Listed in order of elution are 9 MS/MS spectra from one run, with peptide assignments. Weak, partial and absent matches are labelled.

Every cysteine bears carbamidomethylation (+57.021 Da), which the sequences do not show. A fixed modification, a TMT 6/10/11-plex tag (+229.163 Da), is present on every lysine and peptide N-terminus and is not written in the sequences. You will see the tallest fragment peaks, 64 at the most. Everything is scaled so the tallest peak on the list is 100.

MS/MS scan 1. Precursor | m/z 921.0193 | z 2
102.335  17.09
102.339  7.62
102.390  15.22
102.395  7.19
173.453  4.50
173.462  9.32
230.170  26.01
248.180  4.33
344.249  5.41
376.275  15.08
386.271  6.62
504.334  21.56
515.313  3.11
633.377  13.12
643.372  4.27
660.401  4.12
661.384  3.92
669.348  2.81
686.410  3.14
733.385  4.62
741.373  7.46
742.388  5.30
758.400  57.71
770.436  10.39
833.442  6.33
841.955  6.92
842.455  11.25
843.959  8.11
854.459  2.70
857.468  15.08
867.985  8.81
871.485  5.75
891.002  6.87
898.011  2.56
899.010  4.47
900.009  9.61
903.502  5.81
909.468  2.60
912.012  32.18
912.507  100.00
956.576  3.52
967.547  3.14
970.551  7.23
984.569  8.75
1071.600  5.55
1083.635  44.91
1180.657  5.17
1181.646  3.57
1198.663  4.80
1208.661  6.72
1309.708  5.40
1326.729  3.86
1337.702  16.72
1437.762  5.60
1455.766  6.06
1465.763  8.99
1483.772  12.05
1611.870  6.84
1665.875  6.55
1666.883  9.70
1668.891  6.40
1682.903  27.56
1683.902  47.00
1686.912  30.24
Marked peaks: 376.275 = y(1); 504.334 = y(2); 633.377 = y(3); 770.436 = y(4); 857.468 = y(5); 970.551 = y(6); 1083.635 = y(7); 1198.663 = y(8); 1326.729 = y(9); 1455.766 = y(10); 386.271 = b(1); 515.313 = b(2); 643.372 = b(3); 758.400 = b(4); 871.485 = b(5); 984.569 = b(6); 1071.600 = b(7); 1208.661 = b(8); 1337.702 = b(9); 669.348 = b(9)++; 1465.763 = b(10); 733.385 = b(10)++; 1180.657 = y(8)-H2O; 1181.646 = y(8)-NH3; 1437.762 = y(10)-H2O; 741.373 = b(4)-NH3; 854.459 = b(5)-NH3; 967.547 = b(6)-NH3; 956.576 = a(6); 1309.708 = a(9); 912.012 = precursor-H2O++; 912.507 = precursor-NH3++; 230.170 = intact tag
Hits: {"REQDLLSHEQK": 0.99}
Modifications: only the fixed ones
Elemental formula: C73[13C]8H135N21[15N]2O25
Mass error: +1.7 ppm
Taxon: Homo sapiens

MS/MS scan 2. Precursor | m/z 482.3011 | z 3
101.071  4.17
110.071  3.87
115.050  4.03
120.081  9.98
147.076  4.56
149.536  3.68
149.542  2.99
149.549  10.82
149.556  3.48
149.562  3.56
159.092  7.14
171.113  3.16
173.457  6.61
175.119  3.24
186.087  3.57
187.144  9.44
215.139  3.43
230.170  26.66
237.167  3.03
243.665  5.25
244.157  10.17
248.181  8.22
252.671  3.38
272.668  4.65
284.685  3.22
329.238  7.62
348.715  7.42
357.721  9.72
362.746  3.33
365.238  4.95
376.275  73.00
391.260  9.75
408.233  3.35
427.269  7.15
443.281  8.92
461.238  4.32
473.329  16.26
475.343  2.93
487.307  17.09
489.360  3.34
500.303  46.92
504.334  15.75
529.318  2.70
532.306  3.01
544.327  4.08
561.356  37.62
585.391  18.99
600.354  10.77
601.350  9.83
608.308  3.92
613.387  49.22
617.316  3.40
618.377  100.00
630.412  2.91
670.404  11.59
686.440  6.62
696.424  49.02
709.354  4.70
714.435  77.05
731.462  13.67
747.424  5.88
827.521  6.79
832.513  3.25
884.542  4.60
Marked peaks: 376.275 = y(1); 504.334 = y(2); 252.671 = y(2)++; 561.356 = y(3); 618.377 = y(4); 731.462 = y(5); 832.513 = y(6); 329.238 = b(1); 443.281 = b(2); 500.303 = b(3); 613.387 = b(4); 714.435 = b(5); 827.521 = b(6); 884.542 = b(7); 487.307 = y(2)-NH3; 244.157 = y(2)-NH3++; 544.327 = y(3)-NH3; 272.668 = y(3)-NH3++; 601.350 = y(4)-NH3; 357.721 = y(5)-NH3++; 696.424 = b(5)-H2O; 585.391 = a(4); 686.440 = a(5); 115.050 = internal GG; 171.113 = internal GL; 186.087 = internal GQ; 187.144 = internal LT-CO; 215.139 = internal LT; 101.071 = Imm-Q; 230.170 = intact tag
Hits: {"VNGLTLGGQK": 0.99}
Modifications: only the fixed ones
Elemental formula: C58[13C]8H115N15[15N]2O18
Mass error: -0.0 ppm
Taxon: Homo sapiens

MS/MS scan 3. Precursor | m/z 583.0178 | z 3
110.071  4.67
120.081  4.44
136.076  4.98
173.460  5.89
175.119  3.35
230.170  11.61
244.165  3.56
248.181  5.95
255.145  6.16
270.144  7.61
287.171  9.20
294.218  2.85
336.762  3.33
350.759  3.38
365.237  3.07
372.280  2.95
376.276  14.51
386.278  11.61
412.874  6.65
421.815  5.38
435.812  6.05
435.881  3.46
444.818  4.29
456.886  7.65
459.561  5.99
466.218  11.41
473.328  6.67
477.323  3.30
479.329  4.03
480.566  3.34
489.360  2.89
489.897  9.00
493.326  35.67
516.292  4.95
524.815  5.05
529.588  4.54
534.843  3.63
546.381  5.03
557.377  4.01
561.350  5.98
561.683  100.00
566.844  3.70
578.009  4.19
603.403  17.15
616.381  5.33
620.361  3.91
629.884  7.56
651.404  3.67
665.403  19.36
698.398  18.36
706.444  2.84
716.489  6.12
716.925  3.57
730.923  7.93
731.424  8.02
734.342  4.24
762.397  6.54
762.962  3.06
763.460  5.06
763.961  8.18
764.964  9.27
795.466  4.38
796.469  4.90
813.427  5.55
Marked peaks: 175.119 = y(1); 516.292 = y(4); 762.397 = y(6); 294.218 = b(1)++; 350.759 = b(2)++; 386.278 = b(3)++; 435.812 = b(4)++; 493.326 = b(5)++; 566.844 = b(6)++; 616.381 = b(7)++; 255.145 = y(2)-NH3; 698.398 = y(6)-CH4SO; 813.427 = y(7)-CH4SO; 561.683 = precursor-CH4SO+++; 120.081 = Imm-F; 230.170 = intact tag
Hits: {"KLAVN[Deamidated]M[Oxidation]VPFPR": 0.99}
Modifications: deamidation on N5 and oxidation on M6
Elemental formula: C75[13C]8H137N17[15N]2O19S
Mass error: +2.7 ppm

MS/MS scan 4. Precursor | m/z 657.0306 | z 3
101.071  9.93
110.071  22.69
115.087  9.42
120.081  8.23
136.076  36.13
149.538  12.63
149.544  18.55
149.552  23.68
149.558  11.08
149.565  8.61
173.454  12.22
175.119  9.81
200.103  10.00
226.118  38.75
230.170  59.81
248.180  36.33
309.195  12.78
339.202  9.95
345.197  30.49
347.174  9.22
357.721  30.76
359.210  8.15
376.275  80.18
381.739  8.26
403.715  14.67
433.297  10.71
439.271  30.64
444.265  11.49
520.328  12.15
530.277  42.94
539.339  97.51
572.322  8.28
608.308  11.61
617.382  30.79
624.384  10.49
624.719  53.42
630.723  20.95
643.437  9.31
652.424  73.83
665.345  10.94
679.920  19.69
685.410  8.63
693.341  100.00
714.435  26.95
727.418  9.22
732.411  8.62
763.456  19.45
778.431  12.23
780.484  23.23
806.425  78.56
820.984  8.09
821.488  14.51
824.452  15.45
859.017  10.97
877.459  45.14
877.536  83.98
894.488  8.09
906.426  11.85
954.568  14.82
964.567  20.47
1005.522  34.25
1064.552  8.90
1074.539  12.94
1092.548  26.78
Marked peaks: 376.275 = y(1); 539.339 = y(2); 652.424 = y(3); 780.484 = y(4); 877.536 = y(5); 439.271 = y(5)++; 964.567 = y(6); 345.197 = b(1); 530.277 = b(3); 693.341 = b(4); 806.425 = b(5); 877.459 = b(6); 1005.522 = b(7); 1092.548 = b(8); 763.456 = y(4)-NH3; 1074.539 = b(8)-H2O; 665.345 = a(4); 778.431 = a(5); 1064.552 = a(8); 200.103 = internal AQ; 226.118 = internal PQ; 339.202 = internal PQL; 101.071 = Imm-Q; 136.076 = Imm-Y; 230.170 = intact tag
Hits: {"N[Deamidated]NAYLAQSPQLYK": 0.95}
Modifications: deamidation on N1
Elemental formula: C84[13C]8H143N19[15N]2O26
Mass error: -1.1 ppm
Taxon: Homo sapiens

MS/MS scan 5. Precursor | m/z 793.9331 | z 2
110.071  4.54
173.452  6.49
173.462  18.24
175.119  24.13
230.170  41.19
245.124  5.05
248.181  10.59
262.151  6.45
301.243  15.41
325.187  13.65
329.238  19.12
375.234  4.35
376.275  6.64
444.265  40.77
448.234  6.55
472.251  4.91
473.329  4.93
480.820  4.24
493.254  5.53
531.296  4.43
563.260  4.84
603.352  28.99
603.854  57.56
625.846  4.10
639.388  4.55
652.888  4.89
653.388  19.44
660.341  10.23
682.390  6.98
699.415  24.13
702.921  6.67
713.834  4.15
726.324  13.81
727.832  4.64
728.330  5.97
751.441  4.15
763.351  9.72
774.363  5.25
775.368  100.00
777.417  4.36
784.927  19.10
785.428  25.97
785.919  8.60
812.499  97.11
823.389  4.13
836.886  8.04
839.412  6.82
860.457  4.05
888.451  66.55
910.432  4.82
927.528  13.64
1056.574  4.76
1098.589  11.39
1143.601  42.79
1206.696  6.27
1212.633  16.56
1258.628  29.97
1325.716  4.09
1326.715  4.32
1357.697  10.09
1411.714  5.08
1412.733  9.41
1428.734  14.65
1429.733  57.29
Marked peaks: 175.119 = y(1); 262.151 = y(2); 375.234 = y(3); 699.415 = y(6); 812.499 = y(7); 927.528 = y(8); 1056.574 = y(9); 1143.601 = y(10); 1258.628 = y(11); 329.238 = b(1); 444.265 = b(2); 531.296 = b(3); 660.341 = b(4); 775.368 = b(5); 888.451 = b(6); 1098.589 = b(8); 1212.633 = b(9); 1325.716 = b(10); 245.124 = y(2)-NH3; 472.251 = y(4)-NH3; 682.390 = y(6)-NH3; 301.243 = a(1); 860.457 = a(6); 784.927 = precursor-H2O++; 325.187 = internal PLN; 230.170 = intact tag; 785.428 = precursor-H2O++ 13C; 1326.715 = b(10) 13C
Hits: {"VDSEDLPLNISR": 0.99}
Modifications: only the fixed ones
Elemental formula: C65[13C]4H116N17[15N]O24
Mass error: +0.1 ppm

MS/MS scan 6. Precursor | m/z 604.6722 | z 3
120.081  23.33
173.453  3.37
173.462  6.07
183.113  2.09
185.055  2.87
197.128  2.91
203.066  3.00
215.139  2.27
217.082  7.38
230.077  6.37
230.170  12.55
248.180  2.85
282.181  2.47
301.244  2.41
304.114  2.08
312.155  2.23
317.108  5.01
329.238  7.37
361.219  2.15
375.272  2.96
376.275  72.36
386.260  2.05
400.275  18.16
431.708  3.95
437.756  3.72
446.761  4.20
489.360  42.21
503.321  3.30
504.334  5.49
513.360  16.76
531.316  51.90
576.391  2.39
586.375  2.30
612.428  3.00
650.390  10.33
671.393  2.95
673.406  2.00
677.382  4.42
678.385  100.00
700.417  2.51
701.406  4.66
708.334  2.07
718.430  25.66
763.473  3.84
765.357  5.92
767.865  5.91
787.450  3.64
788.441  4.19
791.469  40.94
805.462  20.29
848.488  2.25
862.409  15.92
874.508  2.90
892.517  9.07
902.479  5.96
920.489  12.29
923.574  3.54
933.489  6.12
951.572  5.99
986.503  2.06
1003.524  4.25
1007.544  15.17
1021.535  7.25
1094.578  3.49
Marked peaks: 376.275 = y(1); 489.360 = y(2); 718.430 = y(4); 805.462 = y(5); 920.489 = y(6); 1021.535 = y(7); 329.238 = b(1); 400.275 = b(2); 531.316 = b(3); 678.385 = b(4); 791.469 = b(5); 892.517 = b(6); 1007.544 = b(7); 1094.578 = b(8); 586.375 = y(3)-H2O; 700.417 = y(4)-H2O; 701.406 = y(4)-NH3; 787.450 = y(5)-H2O; 788.441 = y(5)-NH3; 902.479 = y(6)-H2O; 1003.524 = y(7)-H2O; 874.508 = b(6)-H2O; 301.244 = a(1); 503.321 = a(3); 650.390 = a(4); 763.473 = a(5); 185.055 = internal DS-H2O; 197.128 = internal LT-H2O; 203.066 = internal DS; 215.139 = internal LT; 217.082 = internal TD; 230.077 = internal NN[Deamidated]; 304.114 = internal TDS; 317.108 = internal DSN; 120.081 = Imm-F; 230.170 = intact tag
Hits: {"VAMFLTDSNN[Deamidated]IK": 0.80, "VAMFLTDSN[Deamidated]NIK": 0.20}
The fragments leave the site open.
Taxon: Homo sapiens

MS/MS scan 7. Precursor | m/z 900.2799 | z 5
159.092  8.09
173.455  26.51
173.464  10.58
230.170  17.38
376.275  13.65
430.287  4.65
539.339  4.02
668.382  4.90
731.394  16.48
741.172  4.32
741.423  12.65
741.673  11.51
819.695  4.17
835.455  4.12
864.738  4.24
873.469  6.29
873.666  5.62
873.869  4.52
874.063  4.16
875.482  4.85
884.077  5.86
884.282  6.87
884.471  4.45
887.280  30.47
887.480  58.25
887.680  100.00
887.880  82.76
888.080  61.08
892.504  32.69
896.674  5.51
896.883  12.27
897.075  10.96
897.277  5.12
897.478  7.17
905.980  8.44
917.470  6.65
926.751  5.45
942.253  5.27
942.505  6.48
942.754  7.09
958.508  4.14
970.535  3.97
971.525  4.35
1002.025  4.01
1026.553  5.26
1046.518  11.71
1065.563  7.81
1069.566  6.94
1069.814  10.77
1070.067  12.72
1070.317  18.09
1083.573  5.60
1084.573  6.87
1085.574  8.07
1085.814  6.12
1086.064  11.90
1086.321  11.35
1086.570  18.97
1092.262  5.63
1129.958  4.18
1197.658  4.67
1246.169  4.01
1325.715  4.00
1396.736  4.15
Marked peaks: 376.275 = y(1); 539.339 = y(2); 668.382 = y(3); 905.980 = y(11)++; 1246.169 = y(16)++; 430.287 = b(2); 731.394 = b(4); 917.470 = b(5); 1046.518 = b(6); 887.280 = precursor-CH4SO^5; 896.674 = precursor-NH3^5; 159.092 = Imm-W; 230.170 = intact tag; 887.480 = precursor-CH4SO^5 13C; 887.680 = precursor-CH4SO^5 13C2; 887.880 = precursor-CH4SO^5 13C3; 896.883 = precursor-NH3^5 13C; 897.075 = precursor-NH3^5 13C2; 897.277 = precursor-NH3^5 13C3
Hits: {"TVWDWELM[Oxidation]NDIKPIWQRPSKEVEEDEYK with an M+1 precursor": 0.85, "TVWDWELM[Oxidation]N[Deamidated]DIKPIWQRPSKEVEEDEYK": 0.05}
Either deamidation, or the instrument picked a heavier isotope.
Modifications: oxidation on M8
Elemental formula: C194[13C]16H319N43[15N]4O59S
Taxon: Homo sapiens

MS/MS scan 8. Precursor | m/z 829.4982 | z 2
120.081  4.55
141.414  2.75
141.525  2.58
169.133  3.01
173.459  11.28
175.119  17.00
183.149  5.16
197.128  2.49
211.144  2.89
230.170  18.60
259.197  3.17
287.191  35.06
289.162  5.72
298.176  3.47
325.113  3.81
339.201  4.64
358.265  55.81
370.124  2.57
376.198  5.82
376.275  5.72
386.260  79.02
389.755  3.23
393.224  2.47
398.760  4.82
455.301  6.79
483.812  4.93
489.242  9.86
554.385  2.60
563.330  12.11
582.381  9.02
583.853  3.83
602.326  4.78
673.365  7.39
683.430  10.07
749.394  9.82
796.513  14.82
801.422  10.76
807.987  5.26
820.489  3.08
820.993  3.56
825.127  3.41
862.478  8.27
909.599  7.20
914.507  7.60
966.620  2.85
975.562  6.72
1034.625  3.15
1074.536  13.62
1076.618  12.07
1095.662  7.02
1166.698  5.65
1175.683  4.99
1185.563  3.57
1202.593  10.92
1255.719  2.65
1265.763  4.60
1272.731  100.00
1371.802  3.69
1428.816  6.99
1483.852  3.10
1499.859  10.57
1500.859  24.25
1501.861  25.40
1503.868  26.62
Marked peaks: 175.119 = y(1); 393.224 = y(3); 563.330 = y(5); 749.394 = y(7); 862.478 = y(8); 975.562 = y(9); 1076.618 = y(10); 1175.683 = y(11); 1272.731 = y(12); 1371.802 = y(13); 287.191 = b(1); 386.260 = b(2); 582.381 = b(4); 683.430 = b(5); 796.513 = b(6); 909.599 = b(7); 966.620 = b(8); 1095.662 = b(9); 1166.698 = b(10); 1265.763 = b(11); 376.198 = y(3)-NH3; 259.197 = a(1); 358.265 = a(2); 554.385 = a(4); 820.489 = precursor-H2O++; 169.133 = internal VP-CO; 197.128 = internal VP; 298.176 = internal PVT; 120.081 = Imm-F; 230.170 = intact tag; 820.993 = precursor-H2O++ 13C
Hits: {"GVPVTLIGEAVFAR": 0.99}
Modifications: only the fixed ones
Elemental formula: C74[13C]4H129N18[15N]O20
Mass error: +3.2 ppm
Taxon: Homo sapiens

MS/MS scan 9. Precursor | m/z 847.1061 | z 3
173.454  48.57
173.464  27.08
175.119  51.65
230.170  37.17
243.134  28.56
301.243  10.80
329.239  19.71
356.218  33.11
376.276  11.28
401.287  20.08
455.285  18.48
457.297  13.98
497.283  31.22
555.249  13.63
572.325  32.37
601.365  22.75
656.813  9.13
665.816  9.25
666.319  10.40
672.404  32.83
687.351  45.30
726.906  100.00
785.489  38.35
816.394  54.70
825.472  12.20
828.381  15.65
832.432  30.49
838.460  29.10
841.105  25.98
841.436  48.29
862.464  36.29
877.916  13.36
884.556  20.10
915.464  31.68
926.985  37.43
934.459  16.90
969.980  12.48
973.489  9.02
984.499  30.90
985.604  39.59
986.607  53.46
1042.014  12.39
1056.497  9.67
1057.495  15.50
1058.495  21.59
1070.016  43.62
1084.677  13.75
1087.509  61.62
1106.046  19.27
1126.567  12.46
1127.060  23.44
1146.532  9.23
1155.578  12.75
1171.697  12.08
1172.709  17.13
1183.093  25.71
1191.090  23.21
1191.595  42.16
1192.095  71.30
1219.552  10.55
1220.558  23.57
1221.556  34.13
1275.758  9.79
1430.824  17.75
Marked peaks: 175.119 = y(1); 401.287 = y(3); 601.365 = y(5); 672.404 = y(6); 785.489 = y(7); 884.556 = y(8); 985.604 = y(9); 1084.677 = y(10); 1171.697 = y(11); 1430.824 = y(14); 862.464 = y(17)++; 926.985 = y(18)++; 984.499 = y(19)++; 1042.014 = y(20)++; 1106.046 = y(21)++; 329.239 = b(1); 457.297 = b(2); 572.325 = b(3); 687.351 = b(4); 816.394 = b(5); 915.464 = b(6); 301.243 = a(1); 841.105 = precursor-H2O+++; 841.436 = precursor-NH3+++; 356.218 = internal ELL; 230.170 = intact tag; 1172.709 = y(11) 13C
Hits: {"VQDDEVGDGTTSVTVLAAELLR and a sodium ion in place of a proton (+21.982 Da), position not fixed by the fragments": 0.90}
Taxon: Homo sapiens

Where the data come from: Organism of origin: Homo sapiens. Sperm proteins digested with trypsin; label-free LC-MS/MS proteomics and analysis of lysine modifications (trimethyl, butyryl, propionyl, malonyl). Sample details: material: sperm from semen; clinical group: normal. Proteins were digested with trypsin. The spectra come from Orbitrap Fusion, and fragmentation was by HCD.